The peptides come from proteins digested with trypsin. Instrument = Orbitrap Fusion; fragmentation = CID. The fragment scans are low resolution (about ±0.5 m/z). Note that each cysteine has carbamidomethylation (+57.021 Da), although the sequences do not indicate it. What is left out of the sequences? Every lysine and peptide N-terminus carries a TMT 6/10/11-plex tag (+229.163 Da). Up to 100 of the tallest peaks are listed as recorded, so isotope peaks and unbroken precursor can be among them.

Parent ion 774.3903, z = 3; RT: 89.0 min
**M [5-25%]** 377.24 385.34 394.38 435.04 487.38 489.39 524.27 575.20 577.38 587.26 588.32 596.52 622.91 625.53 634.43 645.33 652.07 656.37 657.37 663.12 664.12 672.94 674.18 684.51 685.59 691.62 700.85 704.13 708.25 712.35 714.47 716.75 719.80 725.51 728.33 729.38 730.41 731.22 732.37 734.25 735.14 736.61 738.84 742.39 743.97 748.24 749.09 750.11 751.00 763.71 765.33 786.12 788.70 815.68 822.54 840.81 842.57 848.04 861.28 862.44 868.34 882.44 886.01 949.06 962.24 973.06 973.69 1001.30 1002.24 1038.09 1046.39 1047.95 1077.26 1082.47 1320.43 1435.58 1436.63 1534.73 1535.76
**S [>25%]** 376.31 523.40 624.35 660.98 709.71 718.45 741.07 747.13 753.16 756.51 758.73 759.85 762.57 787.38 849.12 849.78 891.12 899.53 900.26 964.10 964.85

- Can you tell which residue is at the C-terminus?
  Lysine [K].

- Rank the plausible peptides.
  GSLTGSETDNEDVYTFK, probability 99%

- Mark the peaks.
  376.31 -> y1, 523.40 -> y2, 624.35 -> y3, 787.38 -> y4, 394.38 -> y4^2+, 1001.30 -> y6, 622.91 -> y8^2+, 487.38 -> b3, 588.32 -> b4, 645.33 -> b5, 732.37 -> b6, 861.28 -> b7, 596.52 -> b10^2+, 1320.43 -> b11, 660.98 -> b11^2+, 1435.58 -> b12, 718.45 -> b12^2+, 1534.73 -> b13, 849.78 -> b14^2+, 900.26 -> b15^2+, 973.69 -> b16^2+, 714.47 -> b6-18, 587.26 -> b10-18^2+, 652.07 -> b11-18^2+, 758.73 -> b13-18^2+, 891.12 -> b15-18^2+, 377.24 -> y1 isotope, 524.27 -> y2 isotope, 625.53 -> y3 isotope, 862.44 -> b7 isotope, 1002.24 -> y6 isotope, 1436.63 -> b12 isotope, 1535.76 -> b13 isotope

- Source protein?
  GRB2-associated-binding protein 2 (GAB2, Q9UQC2), residues 280 to 296.

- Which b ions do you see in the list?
  b3, b4, b5, b6, b7, b10, b11, b12, b13, b14, b15 and b16.

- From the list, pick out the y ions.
  y1, y2, y3, y4, y6 and y8.

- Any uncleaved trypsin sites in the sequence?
  Zero missed sites.